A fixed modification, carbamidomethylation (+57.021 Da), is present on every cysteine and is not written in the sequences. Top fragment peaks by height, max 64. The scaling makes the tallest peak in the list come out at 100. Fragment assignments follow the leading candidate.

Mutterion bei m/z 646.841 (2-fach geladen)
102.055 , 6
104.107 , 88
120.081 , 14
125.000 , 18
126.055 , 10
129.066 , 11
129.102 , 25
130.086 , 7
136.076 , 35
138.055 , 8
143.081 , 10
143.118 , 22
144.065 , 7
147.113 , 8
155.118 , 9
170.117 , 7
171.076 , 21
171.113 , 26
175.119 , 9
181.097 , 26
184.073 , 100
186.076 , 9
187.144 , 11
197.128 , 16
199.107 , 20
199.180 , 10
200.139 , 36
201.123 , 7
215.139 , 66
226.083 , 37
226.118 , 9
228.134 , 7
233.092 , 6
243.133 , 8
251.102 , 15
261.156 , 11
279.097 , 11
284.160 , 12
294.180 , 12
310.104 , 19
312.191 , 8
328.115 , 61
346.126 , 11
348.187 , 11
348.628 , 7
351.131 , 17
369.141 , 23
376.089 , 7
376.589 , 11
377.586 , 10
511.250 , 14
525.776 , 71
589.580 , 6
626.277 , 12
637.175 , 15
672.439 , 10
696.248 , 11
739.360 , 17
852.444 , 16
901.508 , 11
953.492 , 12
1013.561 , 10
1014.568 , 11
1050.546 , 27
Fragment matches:
ion	m/z
y1	147.113
y2	261.156
y3	348.187
y4	511.250
y5	626.277
y6	739.360
y7	852.444
y8	953.492
y9	1050.546
y9++	525.776
b2	243.133
y1-H2O	129.102
y1-NH3	130.086
a1	102.055
a2	215.139
a3	312.191
imm Y	136.076
Rank 1: EIPTLLDYSNK - confident, 99%
Modifications: none
Elemental formula: C58H93N13O20
Intensity explained: 30%
Cleavages seen: 9 of 10
Residues the ladder does not order: E1-I2

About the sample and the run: The sample originates from Brugia malayi. Worm lysis in SDS/DTT, FASP trypsin digestion, optional Fbs1-GYR N-glycopeptide enrichment, PNGase F deglycosylation in 18O water; nanoLC C18 (Aurora 25 cm) 180 min gradient, Q Exactive, top-10 stepped-energy HCD, technical triplicates. The sample: material: microfilariae; time: microfilariae; treatment: PNGase F deglycosylation in 18O water; extract: total tryptic peptides (no enrichment). Digest: trypsin. Run on Q Exactive, fragmented with HCD.